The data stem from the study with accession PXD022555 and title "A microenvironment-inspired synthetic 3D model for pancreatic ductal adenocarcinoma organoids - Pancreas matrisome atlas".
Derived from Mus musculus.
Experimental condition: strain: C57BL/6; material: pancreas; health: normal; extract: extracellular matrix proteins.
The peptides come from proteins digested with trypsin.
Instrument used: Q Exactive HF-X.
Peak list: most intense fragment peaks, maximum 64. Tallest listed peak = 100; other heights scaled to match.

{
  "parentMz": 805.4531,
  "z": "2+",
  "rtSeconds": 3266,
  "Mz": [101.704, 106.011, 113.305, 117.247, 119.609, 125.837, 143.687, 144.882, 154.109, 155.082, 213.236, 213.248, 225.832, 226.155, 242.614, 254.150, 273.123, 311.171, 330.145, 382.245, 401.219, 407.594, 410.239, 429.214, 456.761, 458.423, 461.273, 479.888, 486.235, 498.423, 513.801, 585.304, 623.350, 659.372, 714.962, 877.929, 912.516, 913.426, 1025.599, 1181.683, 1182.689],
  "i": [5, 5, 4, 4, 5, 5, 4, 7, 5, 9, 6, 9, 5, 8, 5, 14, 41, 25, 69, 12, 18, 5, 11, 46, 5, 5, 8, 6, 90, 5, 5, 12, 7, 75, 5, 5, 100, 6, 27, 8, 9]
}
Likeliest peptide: (fo)-FPGVGVLPGVPTGTGVK (confidence 90%)
Elemental formula: C75H120N18O21; Calculated monoisotopic mass: 1608.8875 Da; Precursor mass error: +2.5 ppm; Share of listed intensity explained: 81%; Neutral mass: 1608.892 Da; Residues the ladder does not order: F1-P2, P8-V10, P11-T12, G13-K17
Peak labels: y(10) at 912.516; b(5) at 486.235; y(7) at 659.372; b(3) at 330.145; b(4) at 429.214; b(2) at 273.123; y(11) at 1025.599; internal PGVG at 311.171; a(4) at 401.219; internal PGV at 254.150; b(6) at 585.304; internal PGVGV at 410.239; internal PG at 155.082; y(13) isotope at 1182.689; y(13) at 1181.683; y(5) at 461.273; y(10)²⁺ at 456.761